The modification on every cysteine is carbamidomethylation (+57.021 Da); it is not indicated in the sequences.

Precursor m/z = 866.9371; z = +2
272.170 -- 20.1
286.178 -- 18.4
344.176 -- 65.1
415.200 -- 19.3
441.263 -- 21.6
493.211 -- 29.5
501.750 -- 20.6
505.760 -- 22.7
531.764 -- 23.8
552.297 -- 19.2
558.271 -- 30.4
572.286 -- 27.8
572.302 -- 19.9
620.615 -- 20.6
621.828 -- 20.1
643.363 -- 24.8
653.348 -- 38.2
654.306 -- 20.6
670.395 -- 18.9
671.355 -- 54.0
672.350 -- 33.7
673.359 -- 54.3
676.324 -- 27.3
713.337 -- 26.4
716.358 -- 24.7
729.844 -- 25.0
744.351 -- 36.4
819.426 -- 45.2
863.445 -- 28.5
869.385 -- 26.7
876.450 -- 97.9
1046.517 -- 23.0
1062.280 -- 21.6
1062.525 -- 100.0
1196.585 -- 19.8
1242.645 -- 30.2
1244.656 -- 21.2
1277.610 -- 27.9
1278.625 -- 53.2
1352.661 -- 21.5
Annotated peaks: 272.17 y2; 344.18 b3; 441.26 internal IIDV; 531.76 y9^2+; 572.29 b5; 572.30 y10-H2O^2+; 643.36 a6; 653.35 b6-H2O; 671.36 b6; 819.43 y7; 876.45 y8; 1062.53 y9
Sequence: TEIIDVWGPSISYPR
Match confidence: 90%
Elemental formula: C80H121N19O24; Calculated monoisotopic mass: 1731.8832 Da; Precursor mass error: -13.6 ppm; Explained intensity: 42%; Backbone bonds with an ion: 6 of 14; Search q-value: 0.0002; Stretches of unproven order: T1-I3, I4-D5, P9-Y13, P14-R15

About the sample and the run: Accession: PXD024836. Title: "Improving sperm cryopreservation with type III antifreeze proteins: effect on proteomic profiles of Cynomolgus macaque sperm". Sample conditions: organism: Macaca fascicularis; material: sperm. The peptides result from digestion with trypsin. Measurements were performed with timsTOF Pro as the instrument.